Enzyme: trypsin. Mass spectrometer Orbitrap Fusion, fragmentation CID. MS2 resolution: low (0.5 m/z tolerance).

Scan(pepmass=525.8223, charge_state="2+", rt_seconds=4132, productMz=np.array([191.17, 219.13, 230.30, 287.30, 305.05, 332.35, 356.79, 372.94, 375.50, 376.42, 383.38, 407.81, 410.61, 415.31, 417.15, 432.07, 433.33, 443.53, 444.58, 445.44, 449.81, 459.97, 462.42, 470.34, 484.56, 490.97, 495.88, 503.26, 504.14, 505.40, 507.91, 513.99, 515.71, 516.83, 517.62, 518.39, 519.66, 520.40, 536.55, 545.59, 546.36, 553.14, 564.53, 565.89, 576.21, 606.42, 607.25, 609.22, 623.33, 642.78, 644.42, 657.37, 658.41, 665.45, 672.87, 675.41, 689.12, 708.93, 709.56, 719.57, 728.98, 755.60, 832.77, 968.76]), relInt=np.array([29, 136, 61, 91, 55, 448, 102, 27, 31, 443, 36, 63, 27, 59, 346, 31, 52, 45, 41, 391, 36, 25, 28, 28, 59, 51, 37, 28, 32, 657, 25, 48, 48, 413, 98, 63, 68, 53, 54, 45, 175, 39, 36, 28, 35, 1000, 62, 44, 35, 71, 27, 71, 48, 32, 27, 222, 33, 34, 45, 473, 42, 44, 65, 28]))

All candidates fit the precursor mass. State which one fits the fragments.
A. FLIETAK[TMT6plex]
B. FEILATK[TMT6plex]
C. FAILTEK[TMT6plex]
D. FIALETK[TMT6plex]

It is C, FAILTEK[TMT6plex]. Count of matched b and y ions: 3 for A, 3 for B, 11 for C and 6 for D.

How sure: 98%
Peak identities: y1 = 376.42; y2 = 505.40; y3 = 606.42; y4 = 719.57; y5 = 832.77; y5 2+ = 417.15; b2 = 219.13; b3 = 332.35; b4 = 445.44; b5 = 546.36; b6 = 675.41; b6-H2O = 657.37; a2 = 191.17; p-H2O 2+ = 516.83; y3 13C = 607.25